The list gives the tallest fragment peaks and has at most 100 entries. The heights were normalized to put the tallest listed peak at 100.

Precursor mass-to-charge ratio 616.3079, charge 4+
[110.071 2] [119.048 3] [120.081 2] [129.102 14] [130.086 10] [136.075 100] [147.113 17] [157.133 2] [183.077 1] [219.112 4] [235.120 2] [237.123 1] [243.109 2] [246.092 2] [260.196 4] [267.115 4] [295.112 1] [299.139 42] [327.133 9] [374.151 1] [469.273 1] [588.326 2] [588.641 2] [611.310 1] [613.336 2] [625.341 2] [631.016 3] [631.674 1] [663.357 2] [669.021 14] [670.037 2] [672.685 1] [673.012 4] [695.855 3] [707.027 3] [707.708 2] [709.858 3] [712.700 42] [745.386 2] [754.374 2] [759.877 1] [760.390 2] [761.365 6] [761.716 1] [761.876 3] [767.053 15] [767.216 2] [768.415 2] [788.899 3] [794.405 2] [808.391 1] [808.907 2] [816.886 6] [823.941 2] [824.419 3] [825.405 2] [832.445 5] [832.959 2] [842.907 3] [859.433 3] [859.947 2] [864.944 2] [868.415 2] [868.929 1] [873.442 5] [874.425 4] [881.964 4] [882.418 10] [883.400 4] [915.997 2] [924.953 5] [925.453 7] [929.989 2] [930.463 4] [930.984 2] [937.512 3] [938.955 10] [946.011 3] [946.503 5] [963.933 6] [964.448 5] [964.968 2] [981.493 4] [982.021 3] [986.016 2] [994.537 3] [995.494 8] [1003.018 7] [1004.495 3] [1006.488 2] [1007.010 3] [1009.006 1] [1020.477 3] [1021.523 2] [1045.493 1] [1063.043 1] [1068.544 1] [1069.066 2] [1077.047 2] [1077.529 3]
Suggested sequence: YYMNQVEETRYRVDQNLLK - 99%
Theoretical neutral mass: 2461.2060 Da
Mass error: -1.4 ppm
Bonds covered: 10 of 18
Species: Mus musculus
Matched peaks:
- y1-H2O, 129.10
- y1-NH3, 130.09
- imm(Y), 136.08
- y1, 147.11
- int. NQ, 243.11
- int. MN, 246.09
- y2, 260.20
- int. YM-CO, 267.12
- int. YM, 295.11
- a2, 299.14
- b2, 327.13
- int. MNQ, 374.15
- y11+++, 469.27
- y14+++, 588.33
- y15+++, 631.02
- y16+++, 669.02
- y17+++, 712.70
- y18+++, 767.05
- y13-NH3++, 823.94
- y13++, 832.45
- y14++, 881.96
- y15++, 946.01
- y16++, 1003.02
- b16++, 1045.49
- y17++, 1068.54

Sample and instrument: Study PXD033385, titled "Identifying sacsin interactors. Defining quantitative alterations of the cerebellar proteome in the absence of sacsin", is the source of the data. The study's record names Homo sapiens and Mus musculus. Digestion of the proteins employed trypsin. MS2 fragmentation method: HCD.